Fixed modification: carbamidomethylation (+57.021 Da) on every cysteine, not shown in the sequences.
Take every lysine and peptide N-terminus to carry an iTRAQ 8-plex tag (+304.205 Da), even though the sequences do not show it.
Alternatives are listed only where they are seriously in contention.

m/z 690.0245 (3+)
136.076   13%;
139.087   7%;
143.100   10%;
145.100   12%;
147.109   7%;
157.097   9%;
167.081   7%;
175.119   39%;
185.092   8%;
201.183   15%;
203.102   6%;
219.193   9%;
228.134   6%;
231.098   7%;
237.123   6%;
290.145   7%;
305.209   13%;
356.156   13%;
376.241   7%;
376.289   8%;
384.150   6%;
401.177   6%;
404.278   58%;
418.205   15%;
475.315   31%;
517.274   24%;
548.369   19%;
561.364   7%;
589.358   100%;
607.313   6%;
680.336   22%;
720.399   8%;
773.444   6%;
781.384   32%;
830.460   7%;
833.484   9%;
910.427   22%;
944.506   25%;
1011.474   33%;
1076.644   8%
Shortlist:
1) VANPSGNLTETYVQDR (prob. 99%)
Mods: only the fixed ones; Formula: C81[13C]7H142N25[15N]O31; Cleavages seen: 14 of 15; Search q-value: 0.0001; Protein match: Filamin-A (FLNA, P21333); Taxon: Homo sapiens; Order not shown by the fragments: P4-S5
Peaks accounted for: {"y1": 175.119, "y2": 290.145, "y3": 418.205, "y4": 517.274, "y5": 680.336, "y6": 781.384, "y7": 910.427, "y8": 1011.474, "b1": 404.278, "b2": 475.315, "b3": 589.358, "b5": 773.444, "b6": 830.460, "b7": 944.506, "y3-NH3": 401.177, "a1": 376.289, "a3": 561.364, "internal PS-CO": 157.097, "internal PS-H2O": 167.081, "internal PS": 185.092, "internal TE-CO": 203.102, "internal NL": 228.134, "internal TE": 231.098, "internal NPSG": 356.156, "imm Y": 136.076}

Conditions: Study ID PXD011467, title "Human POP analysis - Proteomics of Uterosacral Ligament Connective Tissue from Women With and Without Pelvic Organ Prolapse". Taxon: Homo sapiens. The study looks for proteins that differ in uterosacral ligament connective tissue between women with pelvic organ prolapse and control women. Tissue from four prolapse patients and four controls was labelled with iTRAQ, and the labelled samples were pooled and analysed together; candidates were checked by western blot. Tissue ground in liquid nitrogen, extracted in SDS/DTT/Tris buffer at 95 °C with sonication, tryptic digestion, iTRAQ labelling, LC-MS/MS on a Q Exactive. The sample: material: uterosacral ligament connective tissue. Protease: trypsin. MS instrument: Q Exactive.